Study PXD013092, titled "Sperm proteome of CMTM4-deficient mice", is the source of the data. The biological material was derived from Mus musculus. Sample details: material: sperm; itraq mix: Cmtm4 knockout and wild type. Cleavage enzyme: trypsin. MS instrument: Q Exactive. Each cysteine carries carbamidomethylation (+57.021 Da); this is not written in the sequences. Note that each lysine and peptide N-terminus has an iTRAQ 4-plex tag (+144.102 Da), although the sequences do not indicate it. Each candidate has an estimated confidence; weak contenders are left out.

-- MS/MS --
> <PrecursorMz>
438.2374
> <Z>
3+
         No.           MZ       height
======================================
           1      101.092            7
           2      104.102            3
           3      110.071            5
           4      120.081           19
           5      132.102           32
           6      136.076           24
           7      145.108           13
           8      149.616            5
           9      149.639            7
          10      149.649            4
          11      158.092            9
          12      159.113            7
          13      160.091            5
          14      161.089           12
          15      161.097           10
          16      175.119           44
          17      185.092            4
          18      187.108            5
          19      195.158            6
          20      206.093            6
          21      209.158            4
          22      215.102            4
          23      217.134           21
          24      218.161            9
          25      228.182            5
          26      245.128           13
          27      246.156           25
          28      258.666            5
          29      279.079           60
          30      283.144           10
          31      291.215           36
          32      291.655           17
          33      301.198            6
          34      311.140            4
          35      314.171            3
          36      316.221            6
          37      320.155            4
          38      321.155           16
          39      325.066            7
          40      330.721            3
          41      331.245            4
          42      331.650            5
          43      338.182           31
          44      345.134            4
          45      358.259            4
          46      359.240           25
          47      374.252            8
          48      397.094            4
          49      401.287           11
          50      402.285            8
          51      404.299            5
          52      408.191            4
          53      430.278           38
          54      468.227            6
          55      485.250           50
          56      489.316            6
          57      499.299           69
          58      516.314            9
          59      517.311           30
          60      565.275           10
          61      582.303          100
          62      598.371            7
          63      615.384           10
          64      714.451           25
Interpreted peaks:
y(1) +R 175.12
y(2) +Y 338.18
y(3) +F 485.25
y(4) +P 582.30
y(4)++ 291.66
b(1) +T 246.16
b(2) +L 359.24
b(3) +A 430.28
b(4) +S 517.31
y(1)-NH3 158.09
y(2)-NH3 321.16
y(3)-NH3 468.23
y(4)-NH3 565.28
y(4)-NH3++ 283.14
b(4)-H2O 499.30
b(5)-H2O 598.37
a(1) 218.16
a(2) 331.25
a(3) 402.29
a(4) 489.32
int. SV-CO 159.11
int. SV 187.11
int. VD 215.10
int. PF-CO 217.13
int. PF 245.13
int. FY 311.14
int. PFY 408.19
imm. F 120.08
imm. Y 136.08
cleaved tag 145.11
Proposed peptide: TLASVDPFYR (confident)
Mods: only the fixed ones; Molecular formula: C58[13C]3H93N14[15N]O17; Calculated mass: 1311.6945 Da; Share of listed intensity explained: 66%; Bond coverage: 8 of 9; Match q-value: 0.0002; Measured neutral mass: 1311.690 Da